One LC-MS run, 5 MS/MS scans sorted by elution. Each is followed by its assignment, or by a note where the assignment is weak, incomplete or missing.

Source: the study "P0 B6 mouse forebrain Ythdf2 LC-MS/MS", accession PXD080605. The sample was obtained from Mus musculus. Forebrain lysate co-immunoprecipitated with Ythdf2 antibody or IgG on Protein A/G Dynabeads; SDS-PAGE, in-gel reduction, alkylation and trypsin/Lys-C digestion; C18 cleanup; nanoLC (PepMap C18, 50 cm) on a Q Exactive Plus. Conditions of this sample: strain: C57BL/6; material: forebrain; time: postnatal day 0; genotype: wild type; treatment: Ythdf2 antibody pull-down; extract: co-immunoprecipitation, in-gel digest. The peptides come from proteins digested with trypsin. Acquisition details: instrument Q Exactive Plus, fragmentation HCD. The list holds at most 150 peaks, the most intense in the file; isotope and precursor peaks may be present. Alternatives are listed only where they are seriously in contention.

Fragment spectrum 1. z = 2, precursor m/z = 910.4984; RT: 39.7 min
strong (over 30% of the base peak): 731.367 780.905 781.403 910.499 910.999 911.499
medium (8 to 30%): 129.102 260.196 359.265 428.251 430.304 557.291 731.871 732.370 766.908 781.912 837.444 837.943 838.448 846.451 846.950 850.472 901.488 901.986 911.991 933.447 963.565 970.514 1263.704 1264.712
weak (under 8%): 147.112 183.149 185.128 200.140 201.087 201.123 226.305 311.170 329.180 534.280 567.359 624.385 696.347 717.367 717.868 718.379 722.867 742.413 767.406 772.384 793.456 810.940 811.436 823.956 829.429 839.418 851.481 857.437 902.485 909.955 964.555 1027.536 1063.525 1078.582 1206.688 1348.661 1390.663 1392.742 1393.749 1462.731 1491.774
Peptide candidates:
  KAEVEGKDLPE(cam)HAVLK (40%)
  KAEVEGKDLPEH(cam)AVLK (30%)
Fragment matches (best match): 910.50 is parent^2 | 911.00 is parent^2+i | 911.50 is parent^2+2i | 731.37 is b13^2 | 781.40 is b14^2+i | 780.91 is b14^2 | 731.87 is b13^2+i | 837.44 is b15^2 | 129.10 is y1-H2O | 837.94 is b15^2+i | 850.47 is y7 | 846.45 is y15^2 | 901.99 is parent-NH3^2 | 1263.70 is y11 | 838.45 is b15^2+2i | 732.37 is b13^2+2i | 781.91 is b14^2+2i | 359.27 is y3 | 901.49 is parent-H2O^2 | 846.95 is y15^2+i | 1264.71 is y11+i | 963.57 is y8 | 430.30 is y4 | 428.25 is b4 | 557.29 is b5 | 260.20 is y2 | 970.51 is b9 | 1078.58 is y9 | 1206.69 is y10 | 839.42 is b8-H2O | 1392.74 is y12 | 311.17 is b3-H2O | 329.18 is b3 | 772.38 is b14-NH3^2 | 851.48 is y7+i | 1393.75 is y12+i | 902.49 is parent-NH3^2+i | 567.36 is y5 | 722.87 is b13-NH3^2 | 200.14 is b2 | 810.94 is y14^2 | 742.41 is b7 | 534.28 is b10^2 | 811.44 is y14^2+i | 147.11 is y1 | 857.44 is b8 | 201.09 is internal AE

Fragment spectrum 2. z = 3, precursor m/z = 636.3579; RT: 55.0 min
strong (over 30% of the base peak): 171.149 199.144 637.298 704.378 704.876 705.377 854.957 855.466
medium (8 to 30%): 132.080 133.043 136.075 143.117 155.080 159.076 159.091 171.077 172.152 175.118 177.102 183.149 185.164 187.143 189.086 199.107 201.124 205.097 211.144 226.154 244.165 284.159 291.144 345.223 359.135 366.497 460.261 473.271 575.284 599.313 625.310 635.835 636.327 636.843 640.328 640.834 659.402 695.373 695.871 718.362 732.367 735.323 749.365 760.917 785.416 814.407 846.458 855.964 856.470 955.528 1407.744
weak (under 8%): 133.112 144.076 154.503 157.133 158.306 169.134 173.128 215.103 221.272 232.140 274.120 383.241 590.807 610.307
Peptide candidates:
  VVSTLPITH(cam)QDWLRGK (25%)
  VVSTLPITHQD(cam)WLRGK (15%)
Fragment matches (best match): 704.38 is y11^2 | 171.15 is a2 | 704.88 is y11^2+i | 854.96 is y14^2 | 855.47 is y14^2+i | 199.14 is b2 | 705.38 is y11^2+2i | 760.92 is y12^2 | 855.96 is y14^2+2i | 695.87 is y11-NH3^2 | 599.31 is y9^2 | 159.09 is W immonium | 1407.74 is y11 | 856.47 is y14^2+3i | 695.37 is y11-H2O^2 | 659.40 is y5 | 846.46 is y14-NH3^2 | 211.14 is internal LP | 189.09 is internal ST | 183.15 is internal LP-CO | 171.08 is internal ST-H2O | 172.15 is a2+i | 590.81 is y9-NH3^2

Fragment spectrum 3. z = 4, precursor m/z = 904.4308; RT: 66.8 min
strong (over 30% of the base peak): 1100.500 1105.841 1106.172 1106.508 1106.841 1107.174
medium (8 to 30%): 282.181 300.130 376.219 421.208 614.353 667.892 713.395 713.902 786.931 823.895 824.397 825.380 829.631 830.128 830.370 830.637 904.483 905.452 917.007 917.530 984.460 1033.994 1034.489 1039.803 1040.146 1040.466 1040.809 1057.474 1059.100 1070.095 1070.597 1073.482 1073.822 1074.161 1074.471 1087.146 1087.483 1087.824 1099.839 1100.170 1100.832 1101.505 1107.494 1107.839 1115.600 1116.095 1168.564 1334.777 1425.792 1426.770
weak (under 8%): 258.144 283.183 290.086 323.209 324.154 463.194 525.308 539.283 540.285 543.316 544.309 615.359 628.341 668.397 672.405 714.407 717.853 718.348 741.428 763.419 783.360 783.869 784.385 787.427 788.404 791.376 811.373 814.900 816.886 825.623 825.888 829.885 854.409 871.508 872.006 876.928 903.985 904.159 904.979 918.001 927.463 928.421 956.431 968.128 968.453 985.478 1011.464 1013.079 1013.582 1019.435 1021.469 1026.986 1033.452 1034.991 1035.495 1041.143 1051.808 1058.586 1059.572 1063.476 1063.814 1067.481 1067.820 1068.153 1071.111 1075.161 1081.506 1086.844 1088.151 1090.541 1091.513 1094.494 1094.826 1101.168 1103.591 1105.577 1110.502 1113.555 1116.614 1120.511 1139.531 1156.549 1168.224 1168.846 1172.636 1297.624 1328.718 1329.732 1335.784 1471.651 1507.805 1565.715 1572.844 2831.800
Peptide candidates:
  LSVPTSEWQRGDVFTC(cam)SVMHEALHNH(cam)YTQK (30%)
  LSVPTSEWQRGDVFTC(cam)SVMHEALH(cam)NHYTQK (10%)
Fragment matches (best match): 1106.17 is y27^3+i | 1106.51 is y27^3+2i | 1106.84 is y27^3+3i | 1105.84 is y27^3 | 1040.15 is y25^3+i | 1074.16 is y26^3+2i | 282.18 is b3-H2O | 1039.80 is y25^3 | 1073.82 is y26^3+i | 830.37 is y6-NH3 | 829.63 is y27^4 | 1073.48 is y26^3 | 984.46 is y7 | 376.22 is y3 | 823.90 is y13-H2O^2 | 824.40 is y13-H2O^2+i | 539.28 is y4 | 783.36 is y12^2 | 829.89 is y27^4+i | 717.85 is y11^2 | 718.35 is y11^2+i | 258.14 is y2-NH3 | 1297.62 is y10 | 956.43 is y15^2 | 1011.46 is b9-NH3 | 540.29 is y4+i | 1565.72 is y12 | 283.18 is b3-H2O+i

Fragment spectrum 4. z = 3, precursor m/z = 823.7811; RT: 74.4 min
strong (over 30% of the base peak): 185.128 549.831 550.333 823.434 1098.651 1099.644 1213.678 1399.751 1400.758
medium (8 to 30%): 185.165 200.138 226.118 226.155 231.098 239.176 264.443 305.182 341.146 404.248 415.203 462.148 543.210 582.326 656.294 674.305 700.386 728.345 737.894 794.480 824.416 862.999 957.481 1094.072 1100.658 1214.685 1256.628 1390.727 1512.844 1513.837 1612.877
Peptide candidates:
  IAVGSDSDLVIWDPD(cam)ALKIVSAK (25%)
  IAVGSDSDLVIWDPDALK(cam)IVSAK (15%)
Fragment matches (best match): 185.13 is b2 | 1098.65 is y10 | 549.83 is y10^2 | 1213.68 is y11 | 1399.75 is y12 | 550.33 is y10^2+i | 1400.76 is y12+i | 1512.84 is y13 | 1513.84 is y13+i | 404.25 is y4 | 700.39 is y12^2 | 1214.69 is y11+i | 957.48 is b10 | 305.18 is y3 | 863.00 is y15^2 | 582.33 is internal PD(cam)ALK | 341.15 is internal PD(cam)A | 200.14 is y2-H2O | 1256.63 is b12

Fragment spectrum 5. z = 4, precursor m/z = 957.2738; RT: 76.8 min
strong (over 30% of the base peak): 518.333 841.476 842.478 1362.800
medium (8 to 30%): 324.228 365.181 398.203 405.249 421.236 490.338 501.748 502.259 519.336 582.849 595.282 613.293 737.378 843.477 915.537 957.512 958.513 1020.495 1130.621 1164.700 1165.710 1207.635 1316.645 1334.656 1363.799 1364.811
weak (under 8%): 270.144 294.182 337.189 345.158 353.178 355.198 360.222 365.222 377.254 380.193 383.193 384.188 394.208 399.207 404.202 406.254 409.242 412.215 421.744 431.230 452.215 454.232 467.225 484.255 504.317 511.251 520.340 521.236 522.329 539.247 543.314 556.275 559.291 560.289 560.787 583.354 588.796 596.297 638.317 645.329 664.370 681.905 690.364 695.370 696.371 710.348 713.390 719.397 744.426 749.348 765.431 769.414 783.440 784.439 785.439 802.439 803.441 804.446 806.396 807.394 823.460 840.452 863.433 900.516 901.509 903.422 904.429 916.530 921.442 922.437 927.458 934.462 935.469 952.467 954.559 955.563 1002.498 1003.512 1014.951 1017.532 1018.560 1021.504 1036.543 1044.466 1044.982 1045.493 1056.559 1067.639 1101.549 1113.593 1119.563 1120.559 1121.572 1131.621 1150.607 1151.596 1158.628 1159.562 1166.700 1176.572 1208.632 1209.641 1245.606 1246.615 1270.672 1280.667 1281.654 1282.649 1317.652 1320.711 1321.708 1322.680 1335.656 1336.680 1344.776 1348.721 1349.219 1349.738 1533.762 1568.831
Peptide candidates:
  (cam)-ASPATQPPPLLPPSTPGPDATVVGSAPTPLLPPSATAAVK (35%)
Fragment matches: 841.48 is y9 | 518.33 is internal PPPLL | 842.48 is y9+i | 1362.80 is y14 | 1363.80 is y14+i | 519.34 is internal PPPLL+i | 405.25 is internal PPPL | 1164.70 is y12 | 398.20 is internal PATQ | 1165.71 is y12+i | 324.23 is internal PLL | 843.48 is y9+2i | 421.24 is y9^2 | 1130.62 is b11 | 613.29 is b6 | 582.85 is y12^2 | 1364.81 is y14+2i | 595.28 is b6-H2O | 1131.62 is b11+i | 1349.22 is y29^2+i | 954.56 is y10 | 522.33 is internal PTPLL | 467.23 is b5-H2O | 744.43 is y8 | 583.35 is y12^2+i | 1017.53 is b10 | 543.31 is y6-NH3 | 710.35 is b7 | 383.19 is internal PPST | 955.56 is y10+i | 384.19 is b4 | 681.91 is y14^2 | 406.25 is internal PPPL+i | 807.39 is b8 | 539.25 is internal PGPDAT | 1344.78 is y14-H2O | 1113.59 is b11-NH3 | 409.24 is internal PTPL | 823.46 is y9-H2O | 520.34 is internal PPPLL+2i | 1348.72 is y29^2 | 270.14 is internal PAT | 1067.64 is y11 | 399.21 is internal PATQ+i | 454.23 is internal PPSAT